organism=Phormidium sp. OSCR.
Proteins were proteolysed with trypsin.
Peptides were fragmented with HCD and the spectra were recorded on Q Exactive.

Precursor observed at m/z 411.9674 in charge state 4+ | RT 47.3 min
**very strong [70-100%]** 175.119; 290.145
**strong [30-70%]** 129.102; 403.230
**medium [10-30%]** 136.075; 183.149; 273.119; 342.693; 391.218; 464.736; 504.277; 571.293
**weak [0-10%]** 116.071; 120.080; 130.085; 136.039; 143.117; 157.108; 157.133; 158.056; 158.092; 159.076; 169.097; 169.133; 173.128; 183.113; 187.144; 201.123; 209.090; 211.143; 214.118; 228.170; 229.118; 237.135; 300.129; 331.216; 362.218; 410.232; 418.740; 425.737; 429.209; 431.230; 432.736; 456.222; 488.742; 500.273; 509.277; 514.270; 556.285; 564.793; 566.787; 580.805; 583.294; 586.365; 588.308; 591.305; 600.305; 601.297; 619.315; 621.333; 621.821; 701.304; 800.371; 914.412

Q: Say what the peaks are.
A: y1 +R 175.119, y2 +D 290.145, y3 +I 403.230, y4 +T 504.277, b2 +KV 228.170, b6++ 342.693, b7++ +P 391.218, b8++ +M[Oxidation] 464.736, b9++ +V 514.270, b10++ +N 571.293, b11++ +T 621.821, y1-H2O 157.108, y1-NH3 158.092, y2-NH3 273.119, y5-H2O 600.305, y5-NH3 601.297, b2-NH3 211.143, b8-NH3++ 456.222, internal ID-CO 201.123, internal VN 214.118, internal ID 229.118

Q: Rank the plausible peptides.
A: KVNEGRPM[Oxidation]VNTIDR (confidence 99%)

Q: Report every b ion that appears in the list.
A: b2, b6, b7, b8, b9, b10 and b11.